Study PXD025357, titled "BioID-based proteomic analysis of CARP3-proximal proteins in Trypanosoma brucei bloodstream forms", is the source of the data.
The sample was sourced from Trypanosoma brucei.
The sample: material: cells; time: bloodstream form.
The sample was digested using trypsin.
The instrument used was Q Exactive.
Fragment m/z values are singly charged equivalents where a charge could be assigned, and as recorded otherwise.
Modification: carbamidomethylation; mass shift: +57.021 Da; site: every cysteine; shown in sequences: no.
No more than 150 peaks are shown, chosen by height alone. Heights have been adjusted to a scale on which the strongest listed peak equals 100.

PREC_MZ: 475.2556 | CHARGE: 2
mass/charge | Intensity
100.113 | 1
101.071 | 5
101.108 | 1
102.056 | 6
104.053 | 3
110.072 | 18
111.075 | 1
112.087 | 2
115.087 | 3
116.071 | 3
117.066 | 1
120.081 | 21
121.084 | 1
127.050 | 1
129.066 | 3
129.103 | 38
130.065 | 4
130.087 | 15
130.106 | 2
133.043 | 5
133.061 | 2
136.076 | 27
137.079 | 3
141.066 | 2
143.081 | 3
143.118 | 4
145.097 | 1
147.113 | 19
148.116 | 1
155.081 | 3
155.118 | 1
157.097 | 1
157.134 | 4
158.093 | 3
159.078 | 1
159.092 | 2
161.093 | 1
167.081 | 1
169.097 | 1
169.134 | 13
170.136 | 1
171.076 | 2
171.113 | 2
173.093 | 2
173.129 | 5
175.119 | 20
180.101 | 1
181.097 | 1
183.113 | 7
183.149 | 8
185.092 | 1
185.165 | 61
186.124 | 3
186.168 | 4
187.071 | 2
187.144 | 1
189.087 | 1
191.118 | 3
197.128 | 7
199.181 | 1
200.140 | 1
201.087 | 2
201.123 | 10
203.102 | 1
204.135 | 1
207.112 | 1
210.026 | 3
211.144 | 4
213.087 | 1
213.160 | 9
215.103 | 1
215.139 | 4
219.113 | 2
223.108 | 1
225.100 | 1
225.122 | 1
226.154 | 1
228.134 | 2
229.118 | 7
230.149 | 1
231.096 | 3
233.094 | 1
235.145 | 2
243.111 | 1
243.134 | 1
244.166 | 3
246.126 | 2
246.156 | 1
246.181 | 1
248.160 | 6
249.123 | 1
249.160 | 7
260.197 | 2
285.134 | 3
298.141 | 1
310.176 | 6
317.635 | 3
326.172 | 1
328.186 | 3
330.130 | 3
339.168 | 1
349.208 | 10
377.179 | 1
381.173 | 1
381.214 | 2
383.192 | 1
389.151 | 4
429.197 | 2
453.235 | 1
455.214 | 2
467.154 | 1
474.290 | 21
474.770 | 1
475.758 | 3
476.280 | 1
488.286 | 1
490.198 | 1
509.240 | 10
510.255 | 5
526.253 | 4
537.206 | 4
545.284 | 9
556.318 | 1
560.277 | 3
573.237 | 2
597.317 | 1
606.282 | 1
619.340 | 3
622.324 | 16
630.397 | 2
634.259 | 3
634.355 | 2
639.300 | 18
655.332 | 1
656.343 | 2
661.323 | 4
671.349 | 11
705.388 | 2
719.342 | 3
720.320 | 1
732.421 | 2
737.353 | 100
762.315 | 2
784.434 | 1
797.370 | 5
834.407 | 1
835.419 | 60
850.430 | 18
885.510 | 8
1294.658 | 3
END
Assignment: VIDLCTTK
Reliability: firm
Modifications: only the fixed ones; Chemical formula: C40H72N10O14S; Theoretical neutral mass: 948.4950 Da; Precursor error: +1.7 ppm; Explained intensity: 41%; Cleavages seen: 7 of 7; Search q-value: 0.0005; Protein's organism: Trypanosoma brucei
Annotation:
147.113 → y1 +K
248.160 → y2 +T
349.208 → y3 +T
509.240 → y4 +C
622.324 → y5 +L
737.353 → y6 +D
850.430 → y7 +I
213.160 → b2 +VI
328.186 → b3 +D
129.103 → y1-H2O
130.087 → y1-NH3
230.149 → y2-H2O
719.342 → y6-H2O
720.320 → y6-NH3
310.176 → b3-H2O
185.165 → a2
389.151 → int(DLC)
490.198 → int(DLCT)
101.108 → immonium K
133.043 → immonium C(cam)
130.106 → y1-H2O isotope
148.116 → y1 isotope
186.168 → a2 isotope